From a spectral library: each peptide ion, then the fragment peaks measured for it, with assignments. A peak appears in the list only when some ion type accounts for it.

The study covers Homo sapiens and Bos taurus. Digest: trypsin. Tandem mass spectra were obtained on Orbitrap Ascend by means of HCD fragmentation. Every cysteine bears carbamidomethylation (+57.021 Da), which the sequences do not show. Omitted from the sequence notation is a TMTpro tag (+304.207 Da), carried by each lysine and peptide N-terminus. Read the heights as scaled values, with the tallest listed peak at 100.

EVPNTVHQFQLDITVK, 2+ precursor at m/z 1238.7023
305.2117   28 (intact tag)
406.2610   11 (a1)
434.2496   67 (b1)
451.3147   100 (y1)
533.3225   76 (b2)
550.3813   26 (y2)
651.4354   38 (y3)
764.5190   40 (y4)
845.4576   15 (b5)
879.5355   20 (y5)
944.5214   29 (b6)
972.5464   16 (y14^2)
973.0444   30 (y14^2 isotope)
1081.5934   21 (b7)
1191.6544   18 (b8-H2O)
1209.6417   26 (b8)
1267.7252   21 (y8)
1356.7333   12 (b9)
1484.7747   16 (b10)
1532.8674   34 (y10)
1712.8695   24 (b12)
Estimated probability: 99%

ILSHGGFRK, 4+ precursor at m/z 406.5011
225.0949   7 (int. SH)
305.2121   52 (intact tag)
335.8636   34 (y6^3)
364.8755   11 (y7^3)
378.2368   6 (b4^2)
390.3030   26 (a1)
391.5632   6 (b8^3)
402.0011   8 (prec-H2O^4)
402.2520   10 (prec-H2O^4 isotope)
418.2950   100 (b1)
434.7652   73 (y5^2)
451.3188   12 (y1)
503.2912   41 (y6^2)
531.3810   41 (b2)
537.8056   15 (y7-H2O^2)
546.8091   57 (y7^2)
590.4071   7 (a3)
600.3979   19 (b3-H2O)
603.3536   32 (y8^2)
618.4067   39 (b3)
Estimated probability: 95%

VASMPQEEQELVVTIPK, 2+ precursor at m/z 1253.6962
305.2107   5 (intact tag)
376.2847   4 (a1)
404.2806   12 (b1)
451.3137   7 (y1)
475.3148   9 (b2)
548.3666   100 (y2)
562.3449   9 (b3)
661.4537   14 (y3)
675.3766   4 (b4-H2O)
693.3850   26 (b4)
762.4994   17 (y4)
861.5638   14 (y5)
960.6343   4 (y6)
1047.5295   7 (b7)
1176.5702   6 (b8)
1202.7665   4 (y8)
1304.6577   3 (b9)
1433.6764   7 (b10)
1546.7504   8 (b11)
1813.9683   3 (y13)
1828.9542   7 (b14-NH3)
Estimated probability: 99%

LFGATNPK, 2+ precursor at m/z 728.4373
390.3050   16 (a1)
418.2960   70 (b1)
451.3236   47 (y1)
548.3678   100 (y2)
565.3717   28 (b2)
662.4059   17 (y3)
719.9343   32 (prec-NH3^2)
763.4640   17 (y4)
794.4744   24 (b5)
890.5064   14 (b6-H2O)
891.5161   34 (y6)
1005.5613   21 (b7)
1038.6072   30 (y7)
Estimated probability: 99%